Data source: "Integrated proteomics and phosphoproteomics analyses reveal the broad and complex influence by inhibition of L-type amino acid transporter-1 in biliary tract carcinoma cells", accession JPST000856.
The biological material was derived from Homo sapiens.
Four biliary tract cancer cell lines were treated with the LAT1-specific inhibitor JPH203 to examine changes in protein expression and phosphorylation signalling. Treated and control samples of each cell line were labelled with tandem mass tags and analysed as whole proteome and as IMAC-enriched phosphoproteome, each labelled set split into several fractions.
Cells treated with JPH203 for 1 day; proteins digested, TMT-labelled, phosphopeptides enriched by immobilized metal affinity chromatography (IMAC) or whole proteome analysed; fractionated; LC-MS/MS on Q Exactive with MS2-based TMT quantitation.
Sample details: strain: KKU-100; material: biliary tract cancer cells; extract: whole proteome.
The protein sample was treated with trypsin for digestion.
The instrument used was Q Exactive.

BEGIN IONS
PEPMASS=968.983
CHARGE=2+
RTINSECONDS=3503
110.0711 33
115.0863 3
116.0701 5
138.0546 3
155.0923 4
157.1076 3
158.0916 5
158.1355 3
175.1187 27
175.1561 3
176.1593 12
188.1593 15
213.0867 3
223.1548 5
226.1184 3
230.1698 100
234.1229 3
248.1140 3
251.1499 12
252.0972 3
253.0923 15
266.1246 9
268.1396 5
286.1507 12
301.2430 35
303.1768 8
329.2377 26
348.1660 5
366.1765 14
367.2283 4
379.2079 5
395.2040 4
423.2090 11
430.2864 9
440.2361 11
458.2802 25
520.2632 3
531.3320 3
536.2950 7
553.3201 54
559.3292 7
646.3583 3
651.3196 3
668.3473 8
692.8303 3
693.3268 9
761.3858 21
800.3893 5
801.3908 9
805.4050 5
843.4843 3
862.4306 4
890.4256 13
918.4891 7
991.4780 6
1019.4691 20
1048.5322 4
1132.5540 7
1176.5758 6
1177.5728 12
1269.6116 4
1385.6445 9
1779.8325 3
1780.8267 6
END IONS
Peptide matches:
1) [TMT6plex]-VETSDEEIHDLHQR | 0.99
Modified residues: a TMT 6/10/11-plex tag on the N-terminus
Measured neutral mass: 1935.951 Da
Order taken from the database: none
What each peak is: 230.1698: intact tag | 553.3201: y4 | 301.2430: a1 | 110.0711: immonium H | 175.1187: y1 | 329.2377: b1 | 458.2802: b2 | 761.3858: b5 | 1019.4691: b7 | 253.0923: int HD | 366.1765: int IHD | 890.4256: b6 | 251.1499: int IH | 286.1507: y2-NH3 | 440.2361: y3 | 423.2090: y3-NH3 | 266.1246: int HQ | 430.2864: a2 | 668.3473: y5 | 303.1768: y2 | 559.3292: b3 | 536.2950: y4-NH3 | 1132.5540: b8 | 918.4891: y7 | 991.4780: a7 | 1176.5758: y9 | 158.0916: y1-NH3 | 805.4050: y6 | 223.1548: int IH-CO | 379.2079: int LHQ | 862.4306: a6 | 1269.6116: b9 | 157.1076: y1-H2O | 692.8303: b10^2 | 651.3196: y5-NH3 | 531.3320: a3 | 646.3583: b4